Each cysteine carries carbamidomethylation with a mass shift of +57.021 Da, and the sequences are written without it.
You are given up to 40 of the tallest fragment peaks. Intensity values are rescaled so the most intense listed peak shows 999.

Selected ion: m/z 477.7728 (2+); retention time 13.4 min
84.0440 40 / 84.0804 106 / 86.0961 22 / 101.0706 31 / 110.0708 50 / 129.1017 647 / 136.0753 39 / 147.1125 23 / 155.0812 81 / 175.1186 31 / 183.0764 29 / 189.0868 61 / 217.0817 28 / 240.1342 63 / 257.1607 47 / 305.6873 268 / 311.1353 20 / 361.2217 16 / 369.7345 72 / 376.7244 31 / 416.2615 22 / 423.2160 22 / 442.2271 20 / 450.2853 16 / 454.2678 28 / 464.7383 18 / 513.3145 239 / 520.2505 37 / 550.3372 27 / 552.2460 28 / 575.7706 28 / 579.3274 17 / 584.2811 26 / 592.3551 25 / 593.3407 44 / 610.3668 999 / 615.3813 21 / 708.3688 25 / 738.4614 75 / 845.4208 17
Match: SEKPPLAGR, probability 99%
Modifications: none; Chemical formula: C41H71N13O13; Bonds covered: 5 of 8; Source protein: Splicing factor 3b, subunit 3, putative (TGME49_230960, A0A125YIG4); Residues: 1167-1175; Species: Toxoplasma gondii
Interpreted peaks: y6 (610.3668), y6^2+ (305.6873), y5 (513.3145), imm(K-NH3) (84.0804), y7 (738.4614), y7^2+ (369.7345), a2 (189.0868), y5^2+ (257.1607), y6-NH3 (593.3407), imm(E-H2O) (84.0440), y1 (175.1186), b2 (217.0817), y4 (416.2615), imm(L/I) (86.0961), b4 (442.2271), y7-NH3^2+ (361.2217)
Probably mixed in: QAQQMHEEFRK [z=3] - y1 (147.1125), y3 (450.2853), y4 (579.3274), y5 (708.3688), y6 (845.4208)

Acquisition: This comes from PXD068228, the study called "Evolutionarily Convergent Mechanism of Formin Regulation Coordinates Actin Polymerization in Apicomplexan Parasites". Organism(s): Toxoplasma gondii ME49. Sample conditions: strain: ME49; extract: in-gel tryptic digest. For digestion, trypsin was used. What were the spectra measured on? Orbitrap Eclipse.